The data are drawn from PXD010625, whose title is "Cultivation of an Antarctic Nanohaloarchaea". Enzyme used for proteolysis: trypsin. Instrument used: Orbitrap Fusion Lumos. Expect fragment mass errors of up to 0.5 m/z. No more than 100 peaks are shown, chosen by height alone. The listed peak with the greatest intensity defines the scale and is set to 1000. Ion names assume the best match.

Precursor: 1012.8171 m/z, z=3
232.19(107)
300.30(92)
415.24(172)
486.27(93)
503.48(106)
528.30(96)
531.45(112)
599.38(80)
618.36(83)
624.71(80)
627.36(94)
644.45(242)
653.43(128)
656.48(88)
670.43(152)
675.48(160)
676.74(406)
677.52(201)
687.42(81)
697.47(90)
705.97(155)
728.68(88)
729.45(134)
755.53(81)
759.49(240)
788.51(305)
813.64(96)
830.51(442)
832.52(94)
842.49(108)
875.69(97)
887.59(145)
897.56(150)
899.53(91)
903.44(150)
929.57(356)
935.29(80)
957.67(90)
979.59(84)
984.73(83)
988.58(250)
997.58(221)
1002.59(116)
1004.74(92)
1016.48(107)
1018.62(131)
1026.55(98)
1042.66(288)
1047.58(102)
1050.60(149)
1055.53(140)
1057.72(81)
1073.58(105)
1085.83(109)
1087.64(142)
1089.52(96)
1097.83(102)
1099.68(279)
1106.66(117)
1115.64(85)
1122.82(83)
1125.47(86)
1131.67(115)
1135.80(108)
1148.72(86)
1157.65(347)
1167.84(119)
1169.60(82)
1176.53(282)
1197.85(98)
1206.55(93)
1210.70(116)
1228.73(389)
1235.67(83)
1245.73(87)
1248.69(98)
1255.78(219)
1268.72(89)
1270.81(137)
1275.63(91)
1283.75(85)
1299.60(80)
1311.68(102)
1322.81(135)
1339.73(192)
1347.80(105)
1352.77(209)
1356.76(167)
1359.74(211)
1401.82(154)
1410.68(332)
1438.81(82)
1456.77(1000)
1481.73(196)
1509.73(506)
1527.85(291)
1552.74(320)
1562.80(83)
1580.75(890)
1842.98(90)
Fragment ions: {"232.19": "y2 +GR", "531.45": "y5 +ALD", "644.45": "y6 +L", "759.49": "y7 +D", "830.51": "y8 +A", "929.57": "y9 +V", "1042.66": "y10 +L", "1157.65": "y11 +D", "1228.73": "y12 +A", "1359.74": "y13 +M", "1456.77": "y14 +P", "1527.85": "y15 +A", "1122.82": "y21++", "1322.81": "y25++", "1401.82": "y27++ +SA", "1050.60": "b10", "1339.73": "b12 +C[Carbamidomethyl]E", "670.43": "b12++", "1410.68": "b13 +A", "705.97": "b13++", "1509.73": "b14 +V", "1580.75": "b15 +A", "1438.81": "y14-H2O", "755.53": "b14++ or y15-H2O++", "1210.70": "y12-H2O or b11"}
Possible sequences:
1. AYSADADVTRC[Carbamidomethyl]EAVAPMADLVADLALDGR	very high, 99%
Calculated monoisotopic mass: 3035.4328 Da
Matched intensity: 43%
Bond coverage: 18 of 28
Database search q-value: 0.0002
Neutral mass: 3035.429 Da